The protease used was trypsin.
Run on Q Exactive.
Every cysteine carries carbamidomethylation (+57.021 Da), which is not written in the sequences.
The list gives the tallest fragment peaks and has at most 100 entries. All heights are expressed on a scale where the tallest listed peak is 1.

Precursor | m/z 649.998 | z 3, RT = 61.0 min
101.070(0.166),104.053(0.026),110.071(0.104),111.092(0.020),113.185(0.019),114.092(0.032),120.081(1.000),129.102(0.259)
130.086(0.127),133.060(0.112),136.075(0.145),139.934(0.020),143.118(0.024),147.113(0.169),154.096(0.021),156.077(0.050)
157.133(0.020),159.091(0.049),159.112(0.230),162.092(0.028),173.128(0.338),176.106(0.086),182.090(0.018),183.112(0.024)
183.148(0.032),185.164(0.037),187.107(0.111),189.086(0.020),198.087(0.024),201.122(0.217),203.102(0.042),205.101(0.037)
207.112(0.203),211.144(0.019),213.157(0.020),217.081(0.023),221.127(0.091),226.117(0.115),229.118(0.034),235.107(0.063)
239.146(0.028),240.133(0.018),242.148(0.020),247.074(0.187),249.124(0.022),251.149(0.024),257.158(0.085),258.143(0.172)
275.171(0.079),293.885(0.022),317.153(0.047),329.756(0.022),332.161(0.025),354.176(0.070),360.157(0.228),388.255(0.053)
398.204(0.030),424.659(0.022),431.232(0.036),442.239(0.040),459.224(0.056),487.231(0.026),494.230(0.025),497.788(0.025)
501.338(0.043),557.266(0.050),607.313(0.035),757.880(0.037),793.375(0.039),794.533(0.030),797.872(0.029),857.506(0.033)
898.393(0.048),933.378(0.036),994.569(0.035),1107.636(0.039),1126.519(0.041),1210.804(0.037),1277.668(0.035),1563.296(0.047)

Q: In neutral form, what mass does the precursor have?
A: The value is 1946.972 Da, the product of (m/z − 1.00728) and 3.

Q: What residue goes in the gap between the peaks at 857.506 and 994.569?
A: It works out to 137.063, which fits histidine (H) (residue mass 137.059).

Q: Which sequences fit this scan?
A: VSFTDSGM[Oxidation]LHIQDILQK (confidence 0.99)

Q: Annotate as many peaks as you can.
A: immonium Q 101.070, immonium M 104.053, immonium H 110.071, immonium F 120.081, y_1-H2O 129.102, y_1-NH3 130.086, y_1 147.113, a_2 159.112, b_2 187.107, y_2-H2O 257.158, y_2-NH3 258.143, y_2 275.171, y_3 388.255, y_8^2 497.788, y_4 501.338, y_7 857.506, y_8 994.569

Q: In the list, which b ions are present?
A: b2.

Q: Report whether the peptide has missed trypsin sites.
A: Missed sites: 0.

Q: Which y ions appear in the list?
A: y1, y2, y3, y4, y7 and y8.

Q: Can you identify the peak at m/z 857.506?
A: m/z 857.506, ion y_7, the last 7 residues (IQDILQK), charge 1+.